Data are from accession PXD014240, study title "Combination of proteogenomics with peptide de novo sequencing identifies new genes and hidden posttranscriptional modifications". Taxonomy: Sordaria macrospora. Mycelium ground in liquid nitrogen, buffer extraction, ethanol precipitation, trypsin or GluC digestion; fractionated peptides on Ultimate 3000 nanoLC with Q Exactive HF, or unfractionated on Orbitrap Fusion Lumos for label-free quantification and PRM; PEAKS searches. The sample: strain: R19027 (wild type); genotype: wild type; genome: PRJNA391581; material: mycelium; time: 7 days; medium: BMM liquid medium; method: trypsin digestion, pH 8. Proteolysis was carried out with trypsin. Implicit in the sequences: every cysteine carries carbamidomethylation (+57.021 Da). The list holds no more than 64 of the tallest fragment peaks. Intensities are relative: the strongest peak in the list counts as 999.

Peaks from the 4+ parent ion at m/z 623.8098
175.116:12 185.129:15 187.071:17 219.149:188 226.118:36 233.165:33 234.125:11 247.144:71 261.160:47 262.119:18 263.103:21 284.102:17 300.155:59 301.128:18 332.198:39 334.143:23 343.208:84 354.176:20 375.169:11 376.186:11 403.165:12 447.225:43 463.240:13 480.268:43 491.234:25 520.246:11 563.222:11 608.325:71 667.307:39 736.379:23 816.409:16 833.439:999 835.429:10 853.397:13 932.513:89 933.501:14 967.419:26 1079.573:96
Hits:
1. FVESGFWNFDALFVPQQHPAR, probability 99%
PTMs: none
Monoisotopic mass: 2491.2073 Da
Mass error: +1.1 ppm
Explained intensity: 96%
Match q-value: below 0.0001
Measured neutral mass: 2491.210 Da
Matched peaks:
175.116 12 y_1
185.129 15 int AL
187.071 17 int DA
219.149 188 a_2
226.118 36 int PQ
233.165 33 int LF-28
234.125 11 int NF-28
247.144 71 b_2
261.160 47 int LF
262.119 18 int NF
263.103 21 int FD
284.102 17 none
300.155 59 int DAL
301.128 18 int WN
332.198 39 int ALF
334.143 23 none
343.208 84 y_3
354.176 20 int PQQ
375.169 11 none
376.186 11 b_3
403.165 12 none
447.225 43 int FDAL
463.240 13 y_4-17
480.268 43 y_4
491.234 25 int PQQH
520.246 11 b_5
563.222 11 int WNFD
608.325 71 y_5
667.307 39 b_6
736.379 23 y_6
816.409 16 y_7-17
833.439 999 y_7
835.429 10 none
853.397 13 b_7
932.513 89 y_8
933.501 14 none
967.419 26 b_8
1079.573 96 y_9